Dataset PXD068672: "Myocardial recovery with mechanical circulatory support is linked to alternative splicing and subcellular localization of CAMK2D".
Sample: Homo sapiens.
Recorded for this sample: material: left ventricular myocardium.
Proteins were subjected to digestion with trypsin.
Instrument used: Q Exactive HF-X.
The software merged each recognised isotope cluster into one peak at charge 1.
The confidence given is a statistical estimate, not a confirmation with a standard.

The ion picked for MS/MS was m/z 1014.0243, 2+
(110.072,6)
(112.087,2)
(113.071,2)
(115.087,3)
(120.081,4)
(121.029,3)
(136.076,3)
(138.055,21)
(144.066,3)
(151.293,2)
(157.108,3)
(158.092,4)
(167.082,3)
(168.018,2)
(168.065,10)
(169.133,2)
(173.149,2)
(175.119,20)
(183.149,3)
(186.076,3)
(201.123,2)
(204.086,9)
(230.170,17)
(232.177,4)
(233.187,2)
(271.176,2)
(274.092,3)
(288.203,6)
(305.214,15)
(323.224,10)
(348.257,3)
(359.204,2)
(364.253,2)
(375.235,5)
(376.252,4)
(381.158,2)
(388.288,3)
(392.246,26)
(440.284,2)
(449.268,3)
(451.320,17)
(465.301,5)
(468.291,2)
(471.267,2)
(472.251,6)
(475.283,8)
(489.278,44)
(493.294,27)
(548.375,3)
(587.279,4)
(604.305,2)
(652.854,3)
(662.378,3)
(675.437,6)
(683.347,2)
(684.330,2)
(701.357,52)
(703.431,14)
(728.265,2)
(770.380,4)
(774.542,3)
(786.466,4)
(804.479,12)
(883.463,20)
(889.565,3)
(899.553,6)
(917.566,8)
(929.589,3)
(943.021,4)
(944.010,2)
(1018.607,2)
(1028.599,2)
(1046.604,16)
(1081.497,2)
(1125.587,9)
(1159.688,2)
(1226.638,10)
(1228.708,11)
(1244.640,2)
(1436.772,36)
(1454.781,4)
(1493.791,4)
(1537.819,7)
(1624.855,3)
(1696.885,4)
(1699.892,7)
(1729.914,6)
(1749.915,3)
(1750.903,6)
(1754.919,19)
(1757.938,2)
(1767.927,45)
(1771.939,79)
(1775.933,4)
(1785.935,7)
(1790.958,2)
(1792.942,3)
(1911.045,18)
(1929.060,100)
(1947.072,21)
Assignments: 112.087 [imm. R-NH3], 157.108 [y1-H2O], 158.092 [y1-NH3], 175.119 [y1], 201.123 [internal SL], 271.176 [y2-NH3], 288.203 [y2], 305.214 [cleaved tag], 364.253 [a1], 375.235 [y3], 392.246 [b1], 465.301 [a2], 471.267 [y4-H2O], 472.251 [y4-NH3], 475.283 [b2-H2O], 489.278 [y4], 493.294 [b2], 587.279 [y5-NH3], 604.305 [y5], 675.437 [a4], 683.347 [y6-H2O], 684.330 [y6-NH3], 701.357 [y6], 703.431 [b4], 770.380 [y7-H3PO4], 786.466 [b5-H2O], 804.479 [b5], 883.463 [y8-H3PO4], 889.565 [a6], 899.553 [b6-H2O], 917.566 [b6], 1018.607 [a7], 1028.599 [b7-H2O], 1046.604 [b7], 1125.587 [y10-H3PO4], 1159.688 [b8], 1226.638 [y11-H3PO4], 1228.708 [b9-H3PO4], 1436.772 [y13-H3PO4], 1537.819 [y14-H3PO4]
What it could be:
- (tmtpro)-STPLTLEIS(ph)PDNSLR (99%)
Mods: a TMTpro tag on the N-terminus and phosphorylation on S9
Molecular formula: C78[13C]7H145N20[15N]2O32P
Theoretical neutral mass: 2026.0308 Da
Explained intensity: 45%
Bonds covered: 13 of 14
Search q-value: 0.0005
Protein: E3 ubiquitin-protein ligase PDZRN3 (PDZRN3, Q9UPQ7)
Protein positions: 766-780
Protein's organism: Homo sapiens
Measured neutral mass: 2026.034 Da